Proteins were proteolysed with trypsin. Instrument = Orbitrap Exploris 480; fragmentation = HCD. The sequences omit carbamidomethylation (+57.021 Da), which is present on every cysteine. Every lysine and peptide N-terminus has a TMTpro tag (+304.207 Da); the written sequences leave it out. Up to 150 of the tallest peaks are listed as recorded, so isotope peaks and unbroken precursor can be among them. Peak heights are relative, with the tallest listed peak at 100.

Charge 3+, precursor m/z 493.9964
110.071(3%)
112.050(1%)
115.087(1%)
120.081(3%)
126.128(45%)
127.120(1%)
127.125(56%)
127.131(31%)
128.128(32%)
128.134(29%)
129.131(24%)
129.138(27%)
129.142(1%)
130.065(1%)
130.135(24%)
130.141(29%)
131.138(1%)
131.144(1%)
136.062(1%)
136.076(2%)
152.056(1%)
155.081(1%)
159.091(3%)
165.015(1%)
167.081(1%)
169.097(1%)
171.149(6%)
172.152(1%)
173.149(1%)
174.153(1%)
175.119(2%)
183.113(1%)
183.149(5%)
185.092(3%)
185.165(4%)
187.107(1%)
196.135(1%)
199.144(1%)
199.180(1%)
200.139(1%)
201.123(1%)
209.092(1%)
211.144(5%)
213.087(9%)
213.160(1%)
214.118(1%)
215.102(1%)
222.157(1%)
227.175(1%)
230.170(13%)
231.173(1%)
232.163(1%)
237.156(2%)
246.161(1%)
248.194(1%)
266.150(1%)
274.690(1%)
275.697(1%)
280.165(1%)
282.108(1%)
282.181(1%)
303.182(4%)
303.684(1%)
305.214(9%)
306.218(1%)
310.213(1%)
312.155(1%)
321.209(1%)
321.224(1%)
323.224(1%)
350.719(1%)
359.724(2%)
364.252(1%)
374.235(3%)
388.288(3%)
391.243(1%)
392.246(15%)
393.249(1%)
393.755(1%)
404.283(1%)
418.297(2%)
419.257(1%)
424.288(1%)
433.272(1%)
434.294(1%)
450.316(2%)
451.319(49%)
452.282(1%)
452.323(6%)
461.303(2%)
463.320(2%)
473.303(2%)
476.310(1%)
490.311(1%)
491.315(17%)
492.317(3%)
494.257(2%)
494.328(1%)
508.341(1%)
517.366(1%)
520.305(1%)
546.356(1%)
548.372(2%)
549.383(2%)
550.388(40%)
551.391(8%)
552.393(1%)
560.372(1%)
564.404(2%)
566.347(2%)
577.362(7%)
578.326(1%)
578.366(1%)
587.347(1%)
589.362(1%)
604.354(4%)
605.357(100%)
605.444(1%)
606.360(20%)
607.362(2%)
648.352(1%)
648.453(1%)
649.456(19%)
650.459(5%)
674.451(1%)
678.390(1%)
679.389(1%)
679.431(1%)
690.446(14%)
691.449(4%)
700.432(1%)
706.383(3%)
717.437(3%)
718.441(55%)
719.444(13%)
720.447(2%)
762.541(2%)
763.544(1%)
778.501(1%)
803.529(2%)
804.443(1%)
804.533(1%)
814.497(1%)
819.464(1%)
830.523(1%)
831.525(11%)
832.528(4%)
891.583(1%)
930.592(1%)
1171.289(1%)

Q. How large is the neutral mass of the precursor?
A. 1478.967 Da, i.e. (m/z − 1.00728) × 3.

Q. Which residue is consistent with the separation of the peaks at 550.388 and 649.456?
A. The spacing of 99.068 matches valine (V), whose residue mass is 99.068.

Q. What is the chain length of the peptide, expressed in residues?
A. Residues: 8.

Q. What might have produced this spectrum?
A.
1. SVNLLVVK, probability 99%

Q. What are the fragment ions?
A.
ion	m/z
reporter ion	126.128
reporter ion	127.120
reporter ion	127.125
reporter ion	127.131
reporter ion	128.128
reporter ion	128.134
reporter ion	129.131
reporter ion	129.138
reporter ion	129.142
reporter ion	130.135
reporter ion	130.141
reporter ion	131.138
reporter ion	131.144
int. VV-CO	171.149
int. VV-CO 13C	172.152
int. LV-CO	185.165
int. VV	199.144
int. LL-CO	199.180
int. LV	213.160
int. VN	214.118
int. LL	227.175
y2^2	275.697
cleaved tag	305.214
cleaved tag 13C	306.218
a1	364.252
b1	392.246
b1 13C	393.249
y1-NH3	434.294
y1	451.319
y1 13C	452.323
a2	463.320
b2-H2O	473.303
b2	491.315
b2 13C	492.317
y2	550.388
y2 13C	551.391
y2 13C2	552.393
a3	577.362
a3 13C	578.366
b3-H2O	587.347
b3	605.357
b3 13C	606.360
b3 13C2	607.362
y3	649.456
y3 13C	650.459
a4	690.446
a4 13C	691.449
b4-H2O	700.432
b4	718.441
b4 13C	719.444
b4 13C2	720.447
y4	762.541
y4 13C	763.544
a5	803.529
a5 13C	804.533
b5-NH3	814.497
b5	831.525
b5 13C	832.528
b6	930.592

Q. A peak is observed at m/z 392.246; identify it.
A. The signal at m/z 392.246 is annotated b1: the first residue (S), charge 1+.

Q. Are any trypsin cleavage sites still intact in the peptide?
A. No, none.